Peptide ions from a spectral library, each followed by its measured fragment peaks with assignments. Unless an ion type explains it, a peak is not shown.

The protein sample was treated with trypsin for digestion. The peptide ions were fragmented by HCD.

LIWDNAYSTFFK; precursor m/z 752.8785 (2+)
120.081 <1000> imm(F)
129.103 <207> y1-H2O
130.087 <110> y1-NH3
136.076 <134> imm(Y)
147.114 <162> y1
158.094 <31> internal-NA-CO
159.093 <414> imm(W)
186.089 <27> internal-NA
199.182 <308> a2
227.177 <73> b2
249.125 <68> internal-TF
294.183 <60> y2
301.118 <25> internal-DNA
416.160 <22> internal-WDN
441.256 <37> y3
542.302 <44> y4
629.332 <88> y5
792.395 <74> y6
863.430 <41> y7
977.474 <86> y8
1092.502 <109> y9
1278.585 <101> y10
Confidence: almost certain

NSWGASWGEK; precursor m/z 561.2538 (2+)
129.103 <704> y1-H2O
130.087 <277> y1-NH3
147.113 <537> y1
159.092 <1000> imm(W)
174.088 <426> a2
202.083 <283> b2
216.098 <85> internal-GAS
258.145 <89> y2-H2O
333.179 <401> y3
388.163 <99> b3
519.257 <212> y4
606.292 <215> y5
677.329 <151> y6
734.350 <984> y7
920.430 <323> y8
Confidence: almost certain